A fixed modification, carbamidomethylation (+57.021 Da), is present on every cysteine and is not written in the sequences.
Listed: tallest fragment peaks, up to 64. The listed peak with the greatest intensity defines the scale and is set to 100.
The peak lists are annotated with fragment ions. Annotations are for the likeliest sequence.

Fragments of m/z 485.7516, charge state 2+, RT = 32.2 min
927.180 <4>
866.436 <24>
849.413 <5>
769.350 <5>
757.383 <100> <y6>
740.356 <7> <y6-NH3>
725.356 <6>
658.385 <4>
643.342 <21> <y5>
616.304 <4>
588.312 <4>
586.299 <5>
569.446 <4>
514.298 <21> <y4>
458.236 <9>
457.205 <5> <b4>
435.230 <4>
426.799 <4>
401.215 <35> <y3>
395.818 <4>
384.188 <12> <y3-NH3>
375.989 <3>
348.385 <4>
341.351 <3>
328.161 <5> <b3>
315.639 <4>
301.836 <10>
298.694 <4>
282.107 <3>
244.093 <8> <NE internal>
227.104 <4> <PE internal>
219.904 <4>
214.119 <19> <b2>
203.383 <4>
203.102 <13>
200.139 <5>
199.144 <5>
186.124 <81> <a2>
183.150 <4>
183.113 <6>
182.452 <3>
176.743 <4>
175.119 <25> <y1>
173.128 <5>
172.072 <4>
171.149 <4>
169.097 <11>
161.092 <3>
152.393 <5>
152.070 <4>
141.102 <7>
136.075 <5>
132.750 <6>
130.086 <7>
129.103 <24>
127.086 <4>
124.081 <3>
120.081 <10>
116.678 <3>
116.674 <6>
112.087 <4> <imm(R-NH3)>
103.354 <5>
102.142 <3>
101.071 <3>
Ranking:
  NVNEIPER, 0.99
PTMs: none; Molecular formula: C40H67N13O15; Monoisotopic mass: 969.4880 Da; Error: +0.7 ppm; Source protein: Hemicentin-1 (HMCN1, A0A2B4SKM3); Location: 619-626; Neutral mass: 969.489 Da

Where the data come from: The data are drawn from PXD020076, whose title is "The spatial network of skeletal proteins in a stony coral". Material from Stylophora pistillata was analysed. Experimental condition: material: skeleton (cleaned skeletal powder); treatment: BS3 cross-linking; extract: EDTA-soluble skeletal organic matrix. Protein digestion was performed with trypsin. MS instrument: Q Exactive HF.